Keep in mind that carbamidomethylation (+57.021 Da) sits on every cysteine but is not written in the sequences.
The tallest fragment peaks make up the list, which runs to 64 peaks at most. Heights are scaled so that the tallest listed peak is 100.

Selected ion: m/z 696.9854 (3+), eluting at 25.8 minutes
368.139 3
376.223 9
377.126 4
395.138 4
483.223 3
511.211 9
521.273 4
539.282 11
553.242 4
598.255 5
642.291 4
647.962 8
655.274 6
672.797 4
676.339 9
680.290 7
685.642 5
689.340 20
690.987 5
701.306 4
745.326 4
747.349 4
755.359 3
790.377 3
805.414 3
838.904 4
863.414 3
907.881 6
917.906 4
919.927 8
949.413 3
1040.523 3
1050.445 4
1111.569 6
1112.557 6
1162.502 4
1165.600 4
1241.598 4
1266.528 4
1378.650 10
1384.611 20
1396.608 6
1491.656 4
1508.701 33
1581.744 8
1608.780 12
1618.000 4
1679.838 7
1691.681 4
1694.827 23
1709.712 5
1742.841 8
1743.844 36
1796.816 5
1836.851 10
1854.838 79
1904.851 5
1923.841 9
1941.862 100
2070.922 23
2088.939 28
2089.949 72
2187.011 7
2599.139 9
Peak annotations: 376.223 y3 +TQK; 539.282 y4 +Y; 676.339 y5 +H; 790.377 y6 +N; 1040.523 y8 +LH; 1111.569 y9 +A; 689.340 y11++ +HE; 1508.701 y12 +M; 1694.827 y14 +SV; 1854.838 y15 +C; 1941.862 y16 +S; 647.962 y16+++; 395.138 b3 +FSC; 1162.502 b10; 907.881 b15++; 521.273 y4-H2O; 1491.656 y12-NH3; 838.904 y14-H2O++; 1836.851 y15-H2O; 1923.841 y16-H2O; 377.126 b3-H2O; 690.987 precursor-H2O+++; 2088.939 precursor
Sequence: FSCSVMHEALHNHYTQK [0.99]
PTMs: only the fixed ones; Calculated monoisotopic mass: 2087.9306 Da; Mass error: +1.8 ppm; Explained intensity: 53%; Bonds covered: 13 of 16; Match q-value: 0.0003; Cleavage: one end was not made by the enzyme; Residues the ladder does not order: S4-V5, H7-E8, Q16-K17

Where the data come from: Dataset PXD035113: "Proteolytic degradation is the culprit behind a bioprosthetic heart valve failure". This one is from Homo sapiens. The digesting enzyme was trypsin. Recorded on maXis.